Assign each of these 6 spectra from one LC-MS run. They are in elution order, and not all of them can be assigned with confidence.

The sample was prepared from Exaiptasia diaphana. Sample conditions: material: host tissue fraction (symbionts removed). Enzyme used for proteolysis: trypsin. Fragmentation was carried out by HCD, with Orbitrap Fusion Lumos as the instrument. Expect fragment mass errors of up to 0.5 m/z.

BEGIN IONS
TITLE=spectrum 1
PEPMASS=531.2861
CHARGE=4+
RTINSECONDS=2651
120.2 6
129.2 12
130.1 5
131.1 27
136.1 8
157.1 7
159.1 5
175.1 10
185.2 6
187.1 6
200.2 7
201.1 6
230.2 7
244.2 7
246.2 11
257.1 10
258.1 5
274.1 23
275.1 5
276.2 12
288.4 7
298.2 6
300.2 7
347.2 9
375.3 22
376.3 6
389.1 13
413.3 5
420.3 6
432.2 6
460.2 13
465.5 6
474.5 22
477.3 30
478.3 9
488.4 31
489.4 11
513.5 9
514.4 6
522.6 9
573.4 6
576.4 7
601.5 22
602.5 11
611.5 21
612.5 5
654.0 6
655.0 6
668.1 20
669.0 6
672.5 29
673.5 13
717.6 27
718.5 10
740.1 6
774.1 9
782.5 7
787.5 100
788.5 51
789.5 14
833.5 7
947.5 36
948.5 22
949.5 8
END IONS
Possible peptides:
- DAGLGKNEIH(cam)EIVLVGGSTR | possible
- (cam)-DAGLGKNEIHEIVLVGGSTR | unlikely
- DAGLGKNEIHE(cam)IVLVGGSTR | unlikely
These differ only in where the modification sits.
What each peak is, taking the likeliest candidate: 157.1 (y1-H2O) | 159.1 (a2) | 175.1 (y1) | 187.1 (b2) | 244.2 (b3) | 276.2 (y2) | 420.3 (y4) | 460.2 (y5-NH3) | 477.3 (y5) | 478.3 (y5 13C) | 576.4 (y6) | 611.5 (b11 2+) | 668.1 (b12 2+) | 717.6 (b13 2+) | 774.1 (b14 2+)

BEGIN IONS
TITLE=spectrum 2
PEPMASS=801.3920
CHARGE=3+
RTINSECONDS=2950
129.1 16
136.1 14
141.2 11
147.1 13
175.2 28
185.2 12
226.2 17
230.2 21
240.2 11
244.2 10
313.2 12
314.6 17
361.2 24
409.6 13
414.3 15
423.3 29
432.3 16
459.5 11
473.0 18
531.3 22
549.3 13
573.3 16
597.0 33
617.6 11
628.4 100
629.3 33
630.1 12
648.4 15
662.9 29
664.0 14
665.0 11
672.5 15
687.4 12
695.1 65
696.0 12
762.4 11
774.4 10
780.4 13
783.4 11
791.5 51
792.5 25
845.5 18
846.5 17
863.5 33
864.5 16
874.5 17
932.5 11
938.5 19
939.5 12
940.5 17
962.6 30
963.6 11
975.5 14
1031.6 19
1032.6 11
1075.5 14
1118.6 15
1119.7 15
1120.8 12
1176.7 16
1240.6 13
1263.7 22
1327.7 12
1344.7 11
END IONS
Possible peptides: no reliable match

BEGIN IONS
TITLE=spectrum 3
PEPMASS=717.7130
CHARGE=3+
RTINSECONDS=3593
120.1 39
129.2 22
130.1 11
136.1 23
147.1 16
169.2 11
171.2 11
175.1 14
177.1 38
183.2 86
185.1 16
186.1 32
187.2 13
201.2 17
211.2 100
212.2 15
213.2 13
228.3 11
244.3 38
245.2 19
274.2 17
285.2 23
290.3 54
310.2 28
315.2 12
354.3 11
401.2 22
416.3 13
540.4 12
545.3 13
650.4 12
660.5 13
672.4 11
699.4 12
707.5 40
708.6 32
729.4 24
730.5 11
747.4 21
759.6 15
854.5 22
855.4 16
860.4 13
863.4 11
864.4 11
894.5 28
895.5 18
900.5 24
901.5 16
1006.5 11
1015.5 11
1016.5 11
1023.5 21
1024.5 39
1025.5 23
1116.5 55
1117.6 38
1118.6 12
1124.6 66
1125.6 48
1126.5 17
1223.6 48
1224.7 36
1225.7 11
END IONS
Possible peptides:
- GQVVTGNLSGNVGLFPSNYVK at M+1 | probable
Elemental formula: C96H152N26O30; Bonds covered: 6 of 20
What each peak is: 120.1 (immonium F) | 129.2 (y1-H2O) | 136.1 (immonium Y) | 147.1 (y1) | 169.2 (b2-NH3) | 186.1 (b2) | 228.3 (y2-H2O) | 285.2 (b3) | 354.3 (y6 2+) | 707.5 (y6) | 854.5 (y7) | 855.4 (y7 13C) | 1024.5 (y9) | 1025.5 (y9 13C)

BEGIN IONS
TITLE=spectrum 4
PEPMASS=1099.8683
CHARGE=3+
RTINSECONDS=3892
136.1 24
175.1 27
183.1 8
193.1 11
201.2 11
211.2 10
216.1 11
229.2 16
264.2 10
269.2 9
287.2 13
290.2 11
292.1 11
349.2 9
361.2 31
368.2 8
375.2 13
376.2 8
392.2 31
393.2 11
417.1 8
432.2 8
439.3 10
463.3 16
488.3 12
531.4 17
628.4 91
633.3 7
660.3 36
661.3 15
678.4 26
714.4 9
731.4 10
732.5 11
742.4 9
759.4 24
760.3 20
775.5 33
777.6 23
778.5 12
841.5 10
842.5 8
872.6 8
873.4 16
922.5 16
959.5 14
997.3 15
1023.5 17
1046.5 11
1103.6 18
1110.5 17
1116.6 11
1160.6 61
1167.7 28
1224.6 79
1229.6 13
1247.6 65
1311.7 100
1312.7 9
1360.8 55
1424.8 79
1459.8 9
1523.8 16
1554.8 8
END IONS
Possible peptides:
- (cam)-YATIC(cam)QQNGLVPIVEPEVLC(cam)DGEHTLER | unlikely
What each peak is: 136.1 (immonium Y) | 175.1 (y1) | 193.1 (a1) | 264.2 (a2) | 287.2 (y2-NH3) | 292.1 (b2) | 375.2 (b3-H2O) | 417.1 (y3) | 488.3 (b4-H2O) | 841.5 (y7) | 872.6 (b15 2+) | 922.5 (b7) | 997.3 (y17 2+) | 1046.5 (y18 2+) | 1116.6 (y9) | 1229.6 (y10) | 1311.7 (y11-NH3) | 1312.7 (y11-NH3 13C) | 1554.8 (y13)

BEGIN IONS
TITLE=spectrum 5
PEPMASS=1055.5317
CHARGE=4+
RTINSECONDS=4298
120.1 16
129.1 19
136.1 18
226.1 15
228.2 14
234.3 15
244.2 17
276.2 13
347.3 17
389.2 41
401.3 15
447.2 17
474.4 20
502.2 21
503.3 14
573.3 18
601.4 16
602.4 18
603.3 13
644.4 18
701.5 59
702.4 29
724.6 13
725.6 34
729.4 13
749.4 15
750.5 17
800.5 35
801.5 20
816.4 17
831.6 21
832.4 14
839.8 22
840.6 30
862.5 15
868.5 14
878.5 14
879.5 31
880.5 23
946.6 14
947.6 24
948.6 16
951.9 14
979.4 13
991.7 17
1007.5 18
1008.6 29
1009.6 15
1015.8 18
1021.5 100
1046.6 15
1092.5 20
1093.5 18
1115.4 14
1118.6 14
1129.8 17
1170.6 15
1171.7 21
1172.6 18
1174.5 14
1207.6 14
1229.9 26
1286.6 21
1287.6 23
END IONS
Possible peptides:
- IC(cam)DIVQTGVDQGASLDLDGRDIVVPGYENGNFVGPTVLSK at M+1 | probable
Elemental formula: C183H293N49O63S; Bonds covered: 14 of 39
What each peak is: 120.1 (immonium F) | 129.1 (y1-H2O) | 136.1 (immonium Y) | 234.3 (y2) | 347.3 (y3) | 389.2 (b3) | 502.2 (b4) | 573.3 (a5) | 601.4 (b5) | 644.4 (y6) | 701.5 (y7) | 702.4 (y7 13C) | 729.4 (b6) | 800.5 (y8) | 801.5 (y8 13C) | 947.6 (y9) | 948.6 (y9 13C) | 1115.4 (b21 2+) | 1118.6 (y11) | 1171.7 (b22 2+) | 1286.6 (b12)

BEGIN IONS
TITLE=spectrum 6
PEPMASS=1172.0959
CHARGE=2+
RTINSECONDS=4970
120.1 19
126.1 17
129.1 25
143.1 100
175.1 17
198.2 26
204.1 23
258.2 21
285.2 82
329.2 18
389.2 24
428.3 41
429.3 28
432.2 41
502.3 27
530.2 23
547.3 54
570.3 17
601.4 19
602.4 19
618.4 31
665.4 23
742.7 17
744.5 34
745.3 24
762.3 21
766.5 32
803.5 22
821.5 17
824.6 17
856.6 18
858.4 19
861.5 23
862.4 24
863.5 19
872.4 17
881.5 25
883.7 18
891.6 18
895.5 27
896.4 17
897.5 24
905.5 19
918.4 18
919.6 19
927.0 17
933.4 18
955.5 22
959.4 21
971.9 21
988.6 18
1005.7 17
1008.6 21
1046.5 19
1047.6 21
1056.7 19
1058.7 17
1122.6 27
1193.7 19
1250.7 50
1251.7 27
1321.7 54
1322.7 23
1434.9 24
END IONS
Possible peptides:
- (cam)-INFDASGFIAGANIETYLLEK | likely
What each peak is: 120.1 (immonium F) | 129.1 (y1-H2O) | 143.1 (a1) | 258.2 (y2-H2O) | 285.2 (b2) | 389.2 (y3) | 432.2 (b3) | 502.3 (y4) | 530.2 (b4-NH3) | 547.3 (b4) | 601.4 (b5-NH3) | 618.4 (b5) | 665.4 (y5) | 744.5 (b7-H2O) | 762.3 (b7) | 766.5 (y6) | 881.5 (a8) | 895.5 (y7) | 896.4 (y7 13C) | 1008.6 (y8) | 1122.6 (y9) | 1193.7 (y10) | 1250.7 (y11) | 1251.7 (y11 13C) | 1321.7 (y12) | 1322.7 (y12 13C) | 1434.9 (y13)